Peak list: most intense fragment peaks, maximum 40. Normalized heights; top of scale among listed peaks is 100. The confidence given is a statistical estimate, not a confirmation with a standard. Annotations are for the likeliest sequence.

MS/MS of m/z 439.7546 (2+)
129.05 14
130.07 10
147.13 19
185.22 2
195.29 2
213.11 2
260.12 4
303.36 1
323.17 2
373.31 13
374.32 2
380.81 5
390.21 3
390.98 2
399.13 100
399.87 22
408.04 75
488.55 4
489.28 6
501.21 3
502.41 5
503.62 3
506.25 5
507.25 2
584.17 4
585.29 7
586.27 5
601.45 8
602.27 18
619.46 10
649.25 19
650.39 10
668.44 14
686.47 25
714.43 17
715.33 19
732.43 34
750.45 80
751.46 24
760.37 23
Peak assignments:
147.13  y(1) +K
260.12  y(2) +I
373.31  y(3) +L
502.41  y(4) +E
649.25  y(5) +M[+15.9949]
750.45  y(6) +T
506.25  b(4)
619.46  b(5) +L
732.43  b(6) +I
129.05  y(1)-H2O
213.11  b(2)-NH3
489.28  b(4)-NH3
601.45  b(5)-H2O
602.27  b(5)-NH3
714.43  b(6)-H2O
715.33  b(6)-NH3
374.32  y(3) M+1
507.25  b(4) M+1
650.39  y(5) M+1
751.46  y(6) M+1
Best hit: KTM[+15.9949]ELIK [0.99]
PTMs: oxidation on M3
Calculated monoisotopic mass: 877.4943 Da
Mass error: +0.4 ppm
From protein: Putative aminopeptidase YhfE (yhfE, O07603)
Observed mass: 877.495 Da
Order not fixed by the main ion series: none

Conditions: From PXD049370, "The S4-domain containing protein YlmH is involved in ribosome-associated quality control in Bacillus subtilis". Sample source (organism): Bacillus subtilis subsp. subtilis str. 168. The proteins had been digested by trypsin. Acquisition was done on Q Exactive Plus. Low-resolution MS/MS; allow 0.5 m/z on fragment masses.